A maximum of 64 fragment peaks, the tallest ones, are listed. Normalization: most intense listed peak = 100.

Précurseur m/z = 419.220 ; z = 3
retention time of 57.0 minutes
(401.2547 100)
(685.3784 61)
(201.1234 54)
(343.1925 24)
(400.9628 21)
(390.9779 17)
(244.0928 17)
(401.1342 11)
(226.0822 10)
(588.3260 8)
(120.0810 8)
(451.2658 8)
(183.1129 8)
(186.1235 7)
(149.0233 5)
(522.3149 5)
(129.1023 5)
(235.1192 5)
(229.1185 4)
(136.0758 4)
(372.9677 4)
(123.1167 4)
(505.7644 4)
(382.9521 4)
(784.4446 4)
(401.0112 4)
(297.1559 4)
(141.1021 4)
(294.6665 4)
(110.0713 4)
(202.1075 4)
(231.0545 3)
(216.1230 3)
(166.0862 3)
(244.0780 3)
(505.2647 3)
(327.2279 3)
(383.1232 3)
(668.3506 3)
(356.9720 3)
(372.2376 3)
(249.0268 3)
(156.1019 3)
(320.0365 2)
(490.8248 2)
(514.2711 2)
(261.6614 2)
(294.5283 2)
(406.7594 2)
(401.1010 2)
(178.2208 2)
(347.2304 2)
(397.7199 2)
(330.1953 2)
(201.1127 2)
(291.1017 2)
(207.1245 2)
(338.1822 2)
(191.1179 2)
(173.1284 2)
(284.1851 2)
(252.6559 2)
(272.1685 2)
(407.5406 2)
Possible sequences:
* DLENVPHLRY [99%]
Modifications: none; Chemical formula: C56H86N16O17; Theoretical neutral mass: 1254.6357 Da; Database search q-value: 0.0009; From protein: Prolargin (PRELP, P51888); Residues: 345-354; Species: Homo sapiens; Measured neutral mass: 1254.638 Da; Order taken from the database: D1-L2, E3-N4, R9-Y10
Peak annotations:
- 110.0713: H immonium
- 136.0758: Y immonium
- 201.1234: a2
- 229.1185: b2
- 294.6665: y4(2+)
- 338.1822: y2
- 343.1925: y5(2+)
- 451.2658: y3
- 505.2647: y8-H2O(2+)
- 505.7644: y8-H2O(2+)+i
- 514.2711: y8(2+)
- 588.3260: y4
- 668.3506: y5-NH3
- 685.3784: y5
- 784.4446: y6

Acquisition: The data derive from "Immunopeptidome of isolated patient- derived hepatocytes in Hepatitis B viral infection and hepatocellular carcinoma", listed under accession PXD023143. Derived from Homo sapiens. Sample details: extract: HLA-I bound peptides (immunoprecipitation). Which protease was used? None; the peptides were measured undigested. Setup: Orbitrap Fusion Lumos, HCD.